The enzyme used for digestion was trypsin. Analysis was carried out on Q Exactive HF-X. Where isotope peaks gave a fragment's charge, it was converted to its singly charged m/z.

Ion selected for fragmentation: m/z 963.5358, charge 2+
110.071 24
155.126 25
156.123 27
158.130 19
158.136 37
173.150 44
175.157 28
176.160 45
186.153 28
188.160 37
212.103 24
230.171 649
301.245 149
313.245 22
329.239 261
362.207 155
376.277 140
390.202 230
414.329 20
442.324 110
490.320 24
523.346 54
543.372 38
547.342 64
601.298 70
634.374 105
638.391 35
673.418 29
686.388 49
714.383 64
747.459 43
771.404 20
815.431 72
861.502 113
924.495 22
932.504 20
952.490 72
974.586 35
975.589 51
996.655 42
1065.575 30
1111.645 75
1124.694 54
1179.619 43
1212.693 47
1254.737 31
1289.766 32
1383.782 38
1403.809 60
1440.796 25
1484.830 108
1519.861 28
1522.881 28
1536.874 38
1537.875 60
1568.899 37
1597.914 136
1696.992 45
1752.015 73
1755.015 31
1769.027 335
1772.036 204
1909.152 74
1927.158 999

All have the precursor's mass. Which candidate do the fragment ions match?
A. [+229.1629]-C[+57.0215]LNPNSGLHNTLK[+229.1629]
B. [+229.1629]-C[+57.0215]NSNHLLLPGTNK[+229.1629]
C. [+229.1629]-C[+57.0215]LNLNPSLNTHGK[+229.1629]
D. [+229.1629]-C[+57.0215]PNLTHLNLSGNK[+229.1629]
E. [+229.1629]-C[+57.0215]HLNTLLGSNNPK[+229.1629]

The answer is [+229.1629]-C[+57.0215]PNLTHLNLSGNK[+229.1629], option D.

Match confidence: almost certain, 99%
Matched peaks: 110.071 = Imm-H, 230.171 = intact tag, 362.207 = a1, 376.277 = y1, 390.202 = b1, 490.320 = y2, 547.342 = y3, 601.298 = b3, 634.374 = y4, 686.388 = a4, 714.383 = b4, 747.459 = y5, 815.431 = b5, 861.502 = y6, 924.495 = a6, 952.490 = b6, 974.586 = y7, 1065.575 = b7, 1111.645 = y8, 1179.619 = b8, 1212.693 = y9, 1536.874 = y12, 1537.875 = y12 isotope